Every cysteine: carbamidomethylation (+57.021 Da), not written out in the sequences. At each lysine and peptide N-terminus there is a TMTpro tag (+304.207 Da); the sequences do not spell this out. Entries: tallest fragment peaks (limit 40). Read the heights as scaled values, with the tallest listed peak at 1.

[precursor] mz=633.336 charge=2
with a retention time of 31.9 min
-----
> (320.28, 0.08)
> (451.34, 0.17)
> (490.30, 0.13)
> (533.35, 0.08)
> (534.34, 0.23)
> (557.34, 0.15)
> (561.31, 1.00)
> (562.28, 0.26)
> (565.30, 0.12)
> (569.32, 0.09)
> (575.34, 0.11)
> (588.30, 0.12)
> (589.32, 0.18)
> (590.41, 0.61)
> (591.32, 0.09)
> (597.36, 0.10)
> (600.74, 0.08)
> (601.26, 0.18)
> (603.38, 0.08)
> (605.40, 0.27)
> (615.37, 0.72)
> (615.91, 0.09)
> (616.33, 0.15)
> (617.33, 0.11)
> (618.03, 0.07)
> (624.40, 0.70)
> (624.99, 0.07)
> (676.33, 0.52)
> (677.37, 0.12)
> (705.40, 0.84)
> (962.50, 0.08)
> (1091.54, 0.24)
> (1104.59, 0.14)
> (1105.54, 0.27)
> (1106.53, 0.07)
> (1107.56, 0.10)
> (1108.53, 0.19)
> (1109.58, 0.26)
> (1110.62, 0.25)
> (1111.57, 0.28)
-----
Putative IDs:
1. GIDDGSLER	98%
Formula: C46[13C]7H89N13[15N]2O20
Matched intensity: 45%
Cleavages seen: 4 of 8
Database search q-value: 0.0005
Taxon: Homo sapiens
Observed mass: 1264.657 Da
Order taken from the database: G1-D3, G5-L7
Fragment assignments:
-----
> (320.28, 0.08) "?"
> (451.34, 0.17) "?"
> (490.30, 0.13) "?"
> (533.35, 0.08) "?"
> (534.34, 0.23) "?"
> (557.34, 0.15) "?"
> (561.31, 1.00) "y5"
> (562.28, 0.26) "?"
> (565.30, 0.12) "?"
> (569.32, 0.09) "?"
> (575.34, 0.11) "?"
> (588.30, 0.12) "?"
> (589.32, 0.18) "?"
> (590.41, 0.61) "b3"
> (591.32, 0.09) "b3 isotope"
> (597.36, 0.10) "?"
> (600.74, 0.08) "?"
> (601.26, 0.18) "?"
> (603.38, 0.08) "?"
> (605.40, 0.27) "?"
> (615.37, 0.72) "?"
> (615.91, 0.09) "?"
> (616.33, 0.15) "?"
> (617.33, 0.11) "?"
> (618.03, 0.07) "?"
> (624.40, 0.70) "precursor-18^2+"
> (624.99, 0.07) "?"
> (676.33, 0.52) "y6"
> (677.37, 0.12) "y6 isotope"
> (705.40, 0.84) "b4"
> (962.50, 0.08) "b7"
> (1091.54, 0.24) "b8"
> (1104.59, 0.14) "?"
> (1105.54, 0.27) "?"
> (1106.53, 0.07) "?"
> (1107.56, 0.10) "?"
> (1108.53, 0.19) "?"
> (1109.58, 0.26) "?"
> (1110.62, 0.25) "?"
> (1111.57, 0.28) "?"
-----

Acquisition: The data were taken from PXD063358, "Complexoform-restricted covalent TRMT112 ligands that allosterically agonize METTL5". Sampled organism(s): Homo sapiens. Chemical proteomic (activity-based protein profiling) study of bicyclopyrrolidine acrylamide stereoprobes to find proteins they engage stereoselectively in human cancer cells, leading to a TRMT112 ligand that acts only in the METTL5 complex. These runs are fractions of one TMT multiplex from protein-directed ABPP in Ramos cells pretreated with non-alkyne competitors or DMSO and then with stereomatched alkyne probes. Sample conditions: strain: Ramos; material: cells; extract: streptavidin enrichment of probe-labelled proteins (protein-directed ABPP); method: TMT multiplex, MS3, Orbitrap; multiplexed conditions: DMSO or competitors FWG-1A, FWG-1B, FWG-2A, FWG-2B (50 µM, 3 h) followed by alkyne probes FWG-3A, FWG-3B, FWG-4A, FWG-4B (10 µM, 1 h); fraction: 03. Digestion was done with trypsin. Spectra were acquired by CID fragmentation. Fragment masses are of low resolution, good to about 0.5 m/z.